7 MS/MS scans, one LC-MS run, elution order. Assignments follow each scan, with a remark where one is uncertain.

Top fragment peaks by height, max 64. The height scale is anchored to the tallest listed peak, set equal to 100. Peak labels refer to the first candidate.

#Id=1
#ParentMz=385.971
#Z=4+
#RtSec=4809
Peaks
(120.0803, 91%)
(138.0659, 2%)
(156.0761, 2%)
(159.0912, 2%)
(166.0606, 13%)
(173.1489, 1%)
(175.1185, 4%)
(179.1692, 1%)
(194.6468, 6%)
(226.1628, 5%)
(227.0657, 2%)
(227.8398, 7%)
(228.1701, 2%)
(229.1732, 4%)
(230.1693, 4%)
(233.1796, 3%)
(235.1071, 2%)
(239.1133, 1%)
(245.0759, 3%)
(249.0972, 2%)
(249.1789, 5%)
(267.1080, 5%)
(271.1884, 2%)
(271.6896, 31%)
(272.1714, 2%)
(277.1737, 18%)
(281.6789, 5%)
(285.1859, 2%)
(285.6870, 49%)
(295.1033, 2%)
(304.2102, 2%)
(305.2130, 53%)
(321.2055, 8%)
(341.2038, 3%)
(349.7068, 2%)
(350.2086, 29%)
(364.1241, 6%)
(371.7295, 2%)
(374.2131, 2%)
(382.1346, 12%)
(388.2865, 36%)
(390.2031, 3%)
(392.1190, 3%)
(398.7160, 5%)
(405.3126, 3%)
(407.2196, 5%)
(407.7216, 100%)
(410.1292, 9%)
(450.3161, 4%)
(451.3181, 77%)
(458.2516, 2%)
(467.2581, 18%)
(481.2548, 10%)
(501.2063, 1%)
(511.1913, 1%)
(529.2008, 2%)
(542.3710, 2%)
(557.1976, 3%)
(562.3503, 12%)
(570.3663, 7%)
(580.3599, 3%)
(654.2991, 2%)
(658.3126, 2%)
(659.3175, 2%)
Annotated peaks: [(451.3181, "y1 +K[+304.2071]"), (226.1628, "y1++"), (580.3599, "y2 +E"), (570.3663, "b2 +K[+304.2071]H"), (285.6870, "b2++"), (350.2086, "b3++ +E"), (407.7216, "b4++ +D"), (481.2548, "b5++ +F"), (562.3503, "y2-H2O"), (281.6789, "y2-H2O++"), (277.1737, "b2-NH3++"), (341.2038, "b3-H2O++"), (398.7160, "b4-H2O++"), (405.3126, "a1"), (542.3710, "a2"), (227.0657, "int ED-H2O"), (239.1133, "int HE-CO"), (245.0759, "int ED"), (249.0972, "int HE-H2O"), (267.1080, "int HE"), (364.1241, "int HED-H2O"), (382.1346, "int HED"), (529.2008, "int HEDF"), (120.0803, "immonium F"), (305.2130, "tag ion")]
Possible peptides:
* K[+304.2071]HEDFEK[+304.2071] (confidence 45%)
* [+304.2071]-KHEDFEK[+304.2071] (confidence 20%)
These differ only in where the modification sits.
Observed mass: 1539.855 Da

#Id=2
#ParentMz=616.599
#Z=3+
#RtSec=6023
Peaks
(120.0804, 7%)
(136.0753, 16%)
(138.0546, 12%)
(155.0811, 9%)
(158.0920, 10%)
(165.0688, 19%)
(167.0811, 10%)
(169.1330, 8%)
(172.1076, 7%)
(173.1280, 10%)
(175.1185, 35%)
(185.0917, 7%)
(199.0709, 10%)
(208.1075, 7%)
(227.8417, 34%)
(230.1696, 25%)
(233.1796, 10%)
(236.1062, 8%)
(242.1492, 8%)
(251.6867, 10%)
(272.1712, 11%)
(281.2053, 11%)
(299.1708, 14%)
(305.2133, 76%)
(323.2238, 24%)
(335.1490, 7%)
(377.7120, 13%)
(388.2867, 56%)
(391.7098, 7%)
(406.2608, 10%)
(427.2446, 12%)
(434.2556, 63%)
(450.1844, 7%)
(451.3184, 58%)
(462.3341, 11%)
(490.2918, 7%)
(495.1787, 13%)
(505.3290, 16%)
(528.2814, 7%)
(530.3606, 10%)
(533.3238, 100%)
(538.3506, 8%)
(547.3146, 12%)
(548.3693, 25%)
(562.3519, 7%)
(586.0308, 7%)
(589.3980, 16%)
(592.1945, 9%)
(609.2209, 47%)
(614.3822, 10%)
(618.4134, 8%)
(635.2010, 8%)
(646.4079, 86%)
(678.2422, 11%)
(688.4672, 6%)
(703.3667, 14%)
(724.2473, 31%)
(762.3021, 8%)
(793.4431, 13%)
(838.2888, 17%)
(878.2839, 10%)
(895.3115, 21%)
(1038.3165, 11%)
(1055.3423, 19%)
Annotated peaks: [(175.1185, "y1 +R"), (335.1490, "y2 +C[+57.0215]"), (495.1787, "y3 +C[+57.0215]"), (609.2209, "y4 +N"), (724.2473, "y5 +N[+0.9840]"), (838.2888, "y6 +N"), (895.3115, "y7 +G"), (1055.3423, "y8 +C[+57.0215]"), (434.2556, "b1 +[+304.2071]-E"), (533.3238, "b2 +V"), (646.4079, "b3 +L"), (793.4431, "b4 +M[+15.9949]"), (158.0920, "y1-NH3"), (592.1945, "y4-NH3"), (878.2839, "y7-NH3"), (1038.3165, "y8-NH3"), (406.2608, "a1"), (505.3290, "a2"), (618.4134, "a3"), (305.2133, "tag ion")]
Possible peptides:
* [+304.2071]-EVLM[+15.9949]C[+57.0215]GNN[+0.9840]NC[+57.0215]C[+57.0215]R (confidence 99%)
Molecular formula: C64[13C]7H119N21[15N]2O26S4
Bond coverage: 11 of 11
Protein match: DNA (cytosine-5)-methyltransferase 3A (DNMT3A, Q9Y6K1)
Observed mass: 1846.775 Da

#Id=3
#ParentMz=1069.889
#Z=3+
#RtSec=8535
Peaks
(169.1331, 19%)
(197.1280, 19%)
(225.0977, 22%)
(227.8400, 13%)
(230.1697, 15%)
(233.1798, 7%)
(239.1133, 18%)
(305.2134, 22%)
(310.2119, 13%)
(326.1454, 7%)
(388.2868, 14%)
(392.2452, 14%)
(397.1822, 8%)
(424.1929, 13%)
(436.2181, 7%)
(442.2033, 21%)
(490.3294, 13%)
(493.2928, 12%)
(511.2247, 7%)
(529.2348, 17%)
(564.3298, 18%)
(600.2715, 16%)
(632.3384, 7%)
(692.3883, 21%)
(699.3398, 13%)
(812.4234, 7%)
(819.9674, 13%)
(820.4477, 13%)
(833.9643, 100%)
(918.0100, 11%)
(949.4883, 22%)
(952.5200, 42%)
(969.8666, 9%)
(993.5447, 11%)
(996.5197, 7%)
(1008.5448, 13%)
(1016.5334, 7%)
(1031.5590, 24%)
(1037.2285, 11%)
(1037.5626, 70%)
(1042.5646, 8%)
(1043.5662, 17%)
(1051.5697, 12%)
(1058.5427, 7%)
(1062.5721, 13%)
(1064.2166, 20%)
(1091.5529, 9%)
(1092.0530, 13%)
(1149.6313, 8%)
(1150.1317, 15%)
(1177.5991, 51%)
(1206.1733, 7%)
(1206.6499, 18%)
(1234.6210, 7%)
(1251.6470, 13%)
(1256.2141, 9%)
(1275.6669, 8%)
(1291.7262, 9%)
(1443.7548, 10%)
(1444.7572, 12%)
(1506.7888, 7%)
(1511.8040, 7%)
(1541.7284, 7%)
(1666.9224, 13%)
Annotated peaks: [(442.2033, "y4"), (529.2348, "y5 +S"), (600.2715, "y6 +A"), (699.3398, "y7 +V"), (812.4234, "y8 +I"), (1008.5448, "y10 +PV"), (1206.6499, "y12 +PT"), (1541.7284, "y15 +PAS[+79.9663]"), (392.2452, "b1 +[+304.2071]-S"), (493.2928, "b2 +T"), (564.3298, "b3 +A"), (692.3883, "b4 +Q"), (820.4477, "b5 +Q"), (949.4883, "b6 +E"), (1062.5721, "b7 +L"), (1177.5991, "b8 +D"), (1234.6210, "b9 +G"), (1666.9224, "b10 +K[+304.2071]"), (833.9643, "b10++"), (918.0100, "b12++ +PA"), (424.1929, "y4-H2O"), (511.2247, "y5-H2O"), (1275.6669, "y13-H3PO4"), (1443.7548, "y15-H3PO4"), (952.5200, "b13-H3PO4++"), (1051.5697, "b15-H3PO4++"), (1091.5529, "b15-H2O++"), (1092.0530, "b15-NH3++"), (1149.6313, "b17-H3PO4++"), (1206.1733, "b18-H3PO4++"), (1037.2285, "precursor-H3PO4+++"), (1064.2166, "precursor-NH3+++"), (169.1331, "int PV-CO"), (197.1280, "int PV"), (225.0977, "int SH"), (239.1133, "int HT"), (310.2119, "int PVI"), (326.1454, "int SHT"), (397.1822, "int ASHT"), (490.3294, "int GK[+304.2071]"), (305.2134, "tag ion"), (1150.1317, "b17-H3PO4++ isotope"), (1444.7572, "y15-H3PO4 isotope")]
Possible peptides:
* [+304.2071]-STAQQELDGK[+304.2071]PAS[+79.9663]PTPVIVASHTAN (confidence 98%)
Molecular formula: C123[13C]14H226N33[15N]4O48P
Bond coverage: 18 of 24
Protein match: Coatomer subunit beta' (COPB2, P35606)
Observed mass: 3206.645 Da
Cleavage: one end was not made by the enzyme

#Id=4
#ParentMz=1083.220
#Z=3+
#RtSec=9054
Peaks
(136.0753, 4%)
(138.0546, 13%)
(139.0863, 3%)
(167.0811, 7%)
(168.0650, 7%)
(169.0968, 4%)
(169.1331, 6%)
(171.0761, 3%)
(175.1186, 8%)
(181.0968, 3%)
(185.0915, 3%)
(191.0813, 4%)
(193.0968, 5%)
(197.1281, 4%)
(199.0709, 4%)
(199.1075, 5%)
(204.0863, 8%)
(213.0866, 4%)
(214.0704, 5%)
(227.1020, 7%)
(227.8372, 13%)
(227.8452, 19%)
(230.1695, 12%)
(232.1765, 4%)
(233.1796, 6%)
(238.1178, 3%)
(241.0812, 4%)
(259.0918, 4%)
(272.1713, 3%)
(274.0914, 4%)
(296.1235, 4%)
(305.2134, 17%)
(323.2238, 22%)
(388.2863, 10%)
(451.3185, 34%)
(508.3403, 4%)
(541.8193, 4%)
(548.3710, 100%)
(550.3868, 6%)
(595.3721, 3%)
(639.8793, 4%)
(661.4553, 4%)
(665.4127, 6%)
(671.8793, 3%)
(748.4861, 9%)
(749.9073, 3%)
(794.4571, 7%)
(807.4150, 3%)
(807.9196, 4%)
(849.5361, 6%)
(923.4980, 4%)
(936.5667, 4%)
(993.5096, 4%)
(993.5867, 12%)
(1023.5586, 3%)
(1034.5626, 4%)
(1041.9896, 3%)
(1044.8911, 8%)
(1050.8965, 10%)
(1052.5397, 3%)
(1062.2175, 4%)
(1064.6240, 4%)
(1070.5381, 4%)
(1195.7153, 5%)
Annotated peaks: [(451.3185, "y1 +K[+304.2071]"), (548.3710, "y2 +P"), (661.4553, "y3 +I"), (748.4861, "y4 +S"), (849.5361, "y5 +T"), (936.5667, "y6 +S"), (993.5867, "y7 +G"), (1064.6240, "y8 +A"), (541.8193, "b4++"), (1195.7153, "b5 +L"), (671.8793, "b6++ +M[+15.9949]"), (1041.9896, "b12++"), (749.9073, "b8-H3PO4++"), (807.4150, "b9-H3PO4++"), (305.2134, "tag ion"), (807.9196, "b9-H3PO4++ isotope")]
Possible peptides:
* [+304.2071]-SK[+304.2071]EELM[+15.9949]SS[+79.9663]DLEETAGSTSIPK[+304.2071] (confidence 60%)
* [+304.2071]-SK[+304.2071]EELM[+15.9949]S[+79.9663]SDLEETAGSTSIPK[+304.2071] (confidence 40%)
These differ only in where the modification sits.
Protein match: Nucleolar protein 56 (NOP56, O00567)
Observed mass: 3246.638 Da

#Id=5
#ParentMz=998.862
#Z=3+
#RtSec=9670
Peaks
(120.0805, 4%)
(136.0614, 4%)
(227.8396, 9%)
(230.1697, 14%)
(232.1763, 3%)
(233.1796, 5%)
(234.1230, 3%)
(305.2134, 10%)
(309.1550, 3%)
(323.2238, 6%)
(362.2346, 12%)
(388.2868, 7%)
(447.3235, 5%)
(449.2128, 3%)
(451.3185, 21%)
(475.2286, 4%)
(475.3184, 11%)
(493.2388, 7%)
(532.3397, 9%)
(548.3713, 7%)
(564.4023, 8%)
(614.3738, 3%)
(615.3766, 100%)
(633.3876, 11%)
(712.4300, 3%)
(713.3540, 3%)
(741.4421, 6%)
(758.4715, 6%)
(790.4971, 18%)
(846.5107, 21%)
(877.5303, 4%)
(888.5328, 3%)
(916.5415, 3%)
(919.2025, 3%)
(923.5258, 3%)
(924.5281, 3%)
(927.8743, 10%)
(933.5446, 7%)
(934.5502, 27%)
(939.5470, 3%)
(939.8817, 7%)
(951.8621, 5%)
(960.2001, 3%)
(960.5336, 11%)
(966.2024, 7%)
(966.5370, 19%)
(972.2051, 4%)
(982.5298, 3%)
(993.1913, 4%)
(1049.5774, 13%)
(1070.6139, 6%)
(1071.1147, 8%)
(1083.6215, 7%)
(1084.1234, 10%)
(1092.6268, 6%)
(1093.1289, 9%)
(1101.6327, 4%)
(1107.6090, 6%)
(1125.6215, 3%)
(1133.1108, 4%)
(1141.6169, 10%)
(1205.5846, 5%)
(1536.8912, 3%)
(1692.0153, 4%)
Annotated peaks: [(451.3185, "y1 +K[+304.2071]"), (564.4023, "y2 +I"), (790.4971, "y4 +PE"), (877.5303, "y5 +S"), (934.5502, "y6 +G"), (1049.5774, "y7 +N[+0.9840]"), (741.4421, "y8++ +K[+304.2071]"), (1692.0153, "y10 +PI"), (846.5107, "y10++"), (1141.6169, "y15++"), (362.2346, "b1 +[+304.2071]-G"), (475.3184, "b2 +I"), (532.3397, "b3 +G"), (713.3540, "b4 +T[+79.9663]"), (916.5415, "y6-H2O"), (1092.6268, "y15-H3PO4++"), (1133.1108, "y15-NH3++"), (615.3766, "b4-H3PO4"), (712.4300, "b5-H3PO4"), (923.5258, "b7-H3PO4"), (1205.5846, "b9-H3PO4"), (447.3235, "a2"), (966.2024, "precursor-H3PO4+++"), (993.1913, "precursor-NH3+++"), (309.1550, "int PPN"), (758.4715, "int PIK[+304.2071]N[+0.9840]"), (305.2134, "tag ion"), (924.5281, "b7-H3PO4 isotope"), (966.5370, "precursor-H3PO4+++ isotope"), (1093.1289, "y15-H3PO4++ isotope")]
Possible peptides:
* [+304.2071]-GIGT[+79.9663]PPNT[+79.9663]TPIK[+304.2071]N[+0.9840]GSPEIK[+304.2071] (confidence 90%)
Molecular formula: C108[13C]21H217N25[15N]6O44P2
Bond coverage: 12 of 18
Protein match: Histone-lysine N-methyltransferase NSD2 (NSD2, O96028)
Observed mass: 2993.564 Da

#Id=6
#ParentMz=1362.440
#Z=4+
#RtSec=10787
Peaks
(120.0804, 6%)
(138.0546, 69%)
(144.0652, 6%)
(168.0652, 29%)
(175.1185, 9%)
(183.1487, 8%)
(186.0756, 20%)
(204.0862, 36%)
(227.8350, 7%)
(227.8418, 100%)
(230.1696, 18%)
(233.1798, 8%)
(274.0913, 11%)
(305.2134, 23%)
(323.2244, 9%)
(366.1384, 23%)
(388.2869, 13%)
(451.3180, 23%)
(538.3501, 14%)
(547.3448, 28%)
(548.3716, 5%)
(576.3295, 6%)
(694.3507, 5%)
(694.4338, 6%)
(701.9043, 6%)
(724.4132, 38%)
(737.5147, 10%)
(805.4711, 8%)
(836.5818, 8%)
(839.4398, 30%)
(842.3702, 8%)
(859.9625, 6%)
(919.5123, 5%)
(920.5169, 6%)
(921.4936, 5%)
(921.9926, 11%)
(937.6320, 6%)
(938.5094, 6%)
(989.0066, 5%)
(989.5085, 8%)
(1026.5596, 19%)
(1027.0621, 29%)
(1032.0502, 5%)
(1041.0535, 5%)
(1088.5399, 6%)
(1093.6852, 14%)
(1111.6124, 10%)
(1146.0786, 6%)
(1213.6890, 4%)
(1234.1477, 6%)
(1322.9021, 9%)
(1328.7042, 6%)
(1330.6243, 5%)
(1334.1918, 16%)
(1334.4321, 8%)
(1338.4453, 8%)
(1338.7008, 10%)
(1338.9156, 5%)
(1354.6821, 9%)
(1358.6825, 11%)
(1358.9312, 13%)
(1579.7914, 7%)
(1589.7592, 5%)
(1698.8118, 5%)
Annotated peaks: [(451.3180, "y1 +K[+304.2071]"), (538.3501, "y2 +S"), (724.4132, "y4 +GE"), (839.4398, "y5 +N[+0.9840]"), (938.5094, "y6 +V"), (921.4936, "y11++"), (1026.5596, "y13++ +PI"), (1111.6124, "y15++ +GL"), (737.5147, "b1 +[+304.2071]-K[+304.2071]"), (836.5818, "b2 +V"), (937.6320, "b3 +T"), (859.9625, "b10++"), (989.0066, "b12++ +EE"), (1146.0786, "b15++ +SNL"), (1338.7008, "y19-NH3++"), (1093.6852, "b5-H3PO4"), (547.3448, "b5-H3PO4++"), (120.0804, "immonium F"), (305.2134, "tag ion"), (921.9926, "y11++ isotope"), (989.5085, "b12++ isotope"), (1027.0621, "y13++ isotope")]
Possible peptides:
* [+304.2071]-K[+304.2071]VTS[+79.9663]SPITSEEESNLSNDFIDENGLPINK[+304.2071]NENVN[+0.9840]GESK[+304.2071] (confidence 90%)
Molecular formula: C205[13C]28H378N51[15N]8O86P
Bond coverage: 14 of 37
Protein match: Nucleosome-remodeling factor subunit BPTF (BPTF, Q12830)
Observed mass: 5445.731 Da

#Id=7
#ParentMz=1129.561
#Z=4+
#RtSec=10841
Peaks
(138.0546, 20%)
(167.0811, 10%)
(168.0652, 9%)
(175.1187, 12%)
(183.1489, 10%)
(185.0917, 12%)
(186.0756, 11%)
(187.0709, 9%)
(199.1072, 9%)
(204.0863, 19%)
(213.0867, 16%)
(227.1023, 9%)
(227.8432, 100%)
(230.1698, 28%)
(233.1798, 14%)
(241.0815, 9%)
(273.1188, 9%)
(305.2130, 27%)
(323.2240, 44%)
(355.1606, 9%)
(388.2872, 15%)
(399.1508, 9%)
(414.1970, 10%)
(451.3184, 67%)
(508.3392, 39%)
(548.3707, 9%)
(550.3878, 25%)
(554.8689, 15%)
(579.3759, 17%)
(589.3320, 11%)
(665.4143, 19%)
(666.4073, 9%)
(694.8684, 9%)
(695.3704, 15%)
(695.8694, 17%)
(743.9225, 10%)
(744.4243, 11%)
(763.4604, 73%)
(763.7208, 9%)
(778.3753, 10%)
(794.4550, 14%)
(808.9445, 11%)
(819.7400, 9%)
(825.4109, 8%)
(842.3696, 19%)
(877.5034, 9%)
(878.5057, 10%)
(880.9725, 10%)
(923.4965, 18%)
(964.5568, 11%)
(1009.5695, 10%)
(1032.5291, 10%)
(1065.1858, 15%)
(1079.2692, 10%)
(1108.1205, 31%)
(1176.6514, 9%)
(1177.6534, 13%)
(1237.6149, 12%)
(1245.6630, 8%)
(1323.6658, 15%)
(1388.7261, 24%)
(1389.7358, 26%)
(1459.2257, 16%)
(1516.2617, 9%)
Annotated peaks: [(451.3184, "y1 +K[+304.2071]"), (508.3392, "y2 +G"), (579.3759, "y3 +A"), (666.4073, "y4 +S"), (763.4604, "y5 +P"), (877.5034, "y6 +N"), (1176.6514, "y9 +PTT"), (1388.7261, "y11 +PD"), (694.8684, "y11++"), (743.9225, "b7++"), (273.1188, "int SGQ"), (414.1970, "int PTTN"), (305.2130, "tag ion"), (695.3704, "y11++ isotope"), (695.8694, "y11++ 2nd isotope"), (744.4243, "b7++ isotope"), (878.5057, "y6 isotope"), (1177.6534, "y9 isotope"), (1389.7358, "y11 isotope")]
Possible peptides:
* [+304.2071]-YTLENK[+304.2071]EEGS[+79.9663]LSDTEADAVSGQLPDPTTNPSAGK[+304.2071] at M+1 (confidence 25%)
* [+304.2071]-YTLENK[+304.2071]EEGSLS[+79.9663]DTEADAVSGQLPDPTTNPSAGK[+304.2071] at M+1 (confidence 25%)
* [+304.2071]-YTLENK[+304.2071]EEGSLSDTEADAVS[+79.9663]GQLPDPTTNPSAGK[+304.2071] at M+1 (confidence 20%)
* [+304.2071]-YTLENK[+304.2071]EEGSLSDT[+79.9663]EADAVSGQLPDPTTNPSAGK[+304.2071] at M+1 (confidence 10%)
These differ only in where the modification sits.
Observed mass: 4514.215 Da (M+1 peak)

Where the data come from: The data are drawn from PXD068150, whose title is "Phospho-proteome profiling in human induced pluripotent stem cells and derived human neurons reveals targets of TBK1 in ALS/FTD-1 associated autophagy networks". Material from Homo sapiens was analysed. Recorded for this sample: method: TMTpro 18-plex, Orbitrap HCD MS2. The proteins had been digested by trypsin. Spectra were acquired by HCD fragmentation.